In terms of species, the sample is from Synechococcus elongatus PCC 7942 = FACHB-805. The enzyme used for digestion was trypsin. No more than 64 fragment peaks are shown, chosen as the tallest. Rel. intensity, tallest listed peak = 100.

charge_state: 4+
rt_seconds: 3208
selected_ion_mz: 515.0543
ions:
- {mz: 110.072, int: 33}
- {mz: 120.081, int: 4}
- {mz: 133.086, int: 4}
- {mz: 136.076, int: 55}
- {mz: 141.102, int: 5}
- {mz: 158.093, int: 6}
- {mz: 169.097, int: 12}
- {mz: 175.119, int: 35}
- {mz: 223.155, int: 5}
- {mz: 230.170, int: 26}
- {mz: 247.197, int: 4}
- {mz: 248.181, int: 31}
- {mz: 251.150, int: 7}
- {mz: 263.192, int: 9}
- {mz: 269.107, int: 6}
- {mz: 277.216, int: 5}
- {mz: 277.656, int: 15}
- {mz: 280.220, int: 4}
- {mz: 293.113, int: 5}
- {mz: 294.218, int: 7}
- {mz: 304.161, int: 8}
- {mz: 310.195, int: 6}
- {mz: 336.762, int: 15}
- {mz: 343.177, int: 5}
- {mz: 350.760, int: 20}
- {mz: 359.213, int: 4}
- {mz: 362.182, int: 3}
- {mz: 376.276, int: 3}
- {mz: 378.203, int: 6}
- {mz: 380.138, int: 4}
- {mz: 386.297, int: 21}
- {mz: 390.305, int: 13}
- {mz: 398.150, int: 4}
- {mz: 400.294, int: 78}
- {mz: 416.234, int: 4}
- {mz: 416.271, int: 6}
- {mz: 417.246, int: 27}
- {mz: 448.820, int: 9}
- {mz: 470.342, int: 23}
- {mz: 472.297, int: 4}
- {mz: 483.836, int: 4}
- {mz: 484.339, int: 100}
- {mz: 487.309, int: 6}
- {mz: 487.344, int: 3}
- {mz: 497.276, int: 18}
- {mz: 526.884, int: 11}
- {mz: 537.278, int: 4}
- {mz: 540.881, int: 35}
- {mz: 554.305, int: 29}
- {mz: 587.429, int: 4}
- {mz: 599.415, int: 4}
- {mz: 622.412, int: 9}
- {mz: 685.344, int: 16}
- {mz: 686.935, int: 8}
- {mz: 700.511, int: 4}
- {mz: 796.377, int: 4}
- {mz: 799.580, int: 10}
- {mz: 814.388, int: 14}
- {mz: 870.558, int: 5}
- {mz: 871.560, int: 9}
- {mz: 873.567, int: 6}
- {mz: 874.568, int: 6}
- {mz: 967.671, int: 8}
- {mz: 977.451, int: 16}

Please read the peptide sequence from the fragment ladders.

A neutral mass of 2056.188 Da follows from the precursor at m/z 515.0543 with charge 4+.

y series read C-terminus first; origin at water plus a proton (19.018):
y1 175.119: +156.101 = R
y2 304.161: +129.042 = E
y3 417.246: +113.085 = L/I
y4 554.305: +137.059 = H
y5 685.344: +131.039 = M
y6 814.388: +129.044 = E
y7 977.451: +163.063 = Y
The gap from the last y ion to the whole peptide (MH+) is 1079.74, which corresponds to a gap that this step does not resolve

b series, reading in from the N-terminus, initial value a proton (1.007):
b1 587.429: +586.422 = K(+229.16) with the terminal +229.16
b2 700.511: +113.082 = L/I
b3 799.580: +99.069 = V
b5 967.671: +168.091 = possibly A + P

The complement of y 977.451 lies 113.08 from b 967.671: L/I

Partial sequence: [TMT6plex]-K[TMT6plex]LV[168.091 Da]LYEMHLER. I and L are not distinguished.

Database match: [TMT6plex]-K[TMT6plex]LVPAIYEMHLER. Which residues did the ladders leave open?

Gap 168.091 -> PA (168.090)
Total: 2056.191 Da calculated, 2056.188 Da from the precursor.

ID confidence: confident
Peaks accounted for:
175.12: y1
304.16: y2
417.25: y3
554.31: y4
277.66: y4^2+
685.34: y5
343.18: y5^2+
814.39: y6
977.45: y7
587.43: b1
294.22: b1^2+
700.51: b2
350.76: b2^2+
799.58: b3
400.29: b3^2+
448.82: b4^2+
967.67: b5
484.34: b5^2+
540.88: b6^2+
622.41: b7^2+
686.94: b8^2+
158.09: y1-NH3
537.28: y4-NH3
796.38: y6-H2O
141.10: internal PA-CO
169.10: internal PA
223.16: internal HL-CO
251.15: internal HL
269.11: internal MH
293.11: internal YE
380.14: internal EMH-H2O
398.15: internal EMH
110.07: imm. H
136.08: imm. Y
230.17: tag ion